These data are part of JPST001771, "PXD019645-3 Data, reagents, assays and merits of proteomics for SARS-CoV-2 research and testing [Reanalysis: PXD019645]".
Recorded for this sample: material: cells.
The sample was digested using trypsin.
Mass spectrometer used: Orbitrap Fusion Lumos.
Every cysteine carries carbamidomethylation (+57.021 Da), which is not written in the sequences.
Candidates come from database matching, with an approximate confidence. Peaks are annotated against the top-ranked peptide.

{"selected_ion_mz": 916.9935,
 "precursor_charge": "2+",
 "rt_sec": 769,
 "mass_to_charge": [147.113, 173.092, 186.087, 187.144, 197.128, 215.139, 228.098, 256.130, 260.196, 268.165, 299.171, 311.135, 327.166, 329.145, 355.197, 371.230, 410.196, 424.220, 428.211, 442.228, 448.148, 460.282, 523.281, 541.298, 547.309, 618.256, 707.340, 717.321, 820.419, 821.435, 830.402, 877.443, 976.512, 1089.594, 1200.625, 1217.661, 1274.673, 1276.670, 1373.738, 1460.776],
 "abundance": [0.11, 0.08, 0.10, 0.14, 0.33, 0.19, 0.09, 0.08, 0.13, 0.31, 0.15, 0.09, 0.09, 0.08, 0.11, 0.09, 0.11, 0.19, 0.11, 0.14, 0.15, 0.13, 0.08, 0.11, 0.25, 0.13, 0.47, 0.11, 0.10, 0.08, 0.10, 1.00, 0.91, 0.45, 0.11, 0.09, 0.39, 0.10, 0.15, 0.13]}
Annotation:
y(1)	147.113
int(TA)	173.092
int(GQ)	186.087
a(2)	187.144
b(2)-H2O	197.128
b(2)	215.139
y(2)	260.196
b(3)-H2O	268.165
int(GQI)	299.171
b(4)-H2O	355.197
y(3)-H2O	371.230
b(5)-H2O	442.228
int(CSAE)	448.148
b(6)-H2O	541.298
y(5)	547.309
y(6)	707.340
y(7)	820.419
y(8)	877.443
y(9)	976.512
y(10)	1089.594
y(11)-NH3	1200.625
y(11)	1217.661
y(12)	1274.673
y(13)	1373.738
y(14)	1460.776
Likeliest peptide: LTASSVGQIVGLCSAEIK (0.99)
Mods: only the fixed ones | Precursor mass error: +0.6 ppm | Bond coverage: 13 of 17 | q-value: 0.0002 | Stretches of unproven order: L1-T2, A3-S4, S14-E16